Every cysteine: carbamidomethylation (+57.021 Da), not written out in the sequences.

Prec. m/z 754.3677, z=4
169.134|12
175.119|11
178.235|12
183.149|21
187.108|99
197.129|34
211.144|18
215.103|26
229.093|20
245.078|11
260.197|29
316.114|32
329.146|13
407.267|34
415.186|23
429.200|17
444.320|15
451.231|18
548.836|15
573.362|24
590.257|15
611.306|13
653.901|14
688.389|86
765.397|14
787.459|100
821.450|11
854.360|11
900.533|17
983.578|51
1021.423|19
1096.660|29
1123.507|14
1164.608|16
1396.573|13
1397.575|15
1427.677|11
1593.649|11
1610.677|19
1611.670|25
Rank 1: DVNNFDQDFTREEPILT(ph)LVDEAIIK [confident]
Chemical formula: C130H205N32O48P
Error: +3.2 ppm
Share of listed intensity explained: 75%
Bonds covered: 11 of 24
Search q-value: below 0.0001
Protein match: Protein kinase C epsilon type (Prkce, P16054)
Protein positions: 694-718
Protein's organism: Mus musculus
Assigned peaks: 260.197 is y2 | 444.320 is y4 | 573.362 is y5 | 688.389 is y6 | 787.459 is y7 | 900.533 is y8 | 215.103 is b2 | 329.146 is b3 | 590.257 is b5 | 1610.677 is b13 | 854.360 is b14^2 | 983.578 is y9-98 | 1096.660 is y10-98 | 548.836 is y10-98^2 | 653.901 is y12-98^2 | 1593.649 is b13-17 | 187.108 is a2 | 183.149 is internal PI-28 | 211.144 is internal PI | 229.093 is internal NN | 245.078 is internal DE | 316.114 is internal DEA | 415.186 is internal VDEA | 429.200 is internal DEAI | 1611.670 is b13 iso1

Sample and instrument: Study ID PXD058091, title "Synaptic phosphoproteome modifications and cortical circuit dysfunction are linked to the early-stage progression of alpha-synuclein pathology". This one is from Mus musculus. Recorded for this sample: strain: C57; material: sensorimotor cortex homogenate; treatment: monomeric alpha-synuclein (control); time: 3 months post-injection; extract: phosphopeptide enrichment (PolyMAC). Protease for the digest: trypsin. MS/MS on Orbitrap Fusion Lumos, fragmentation by HCD.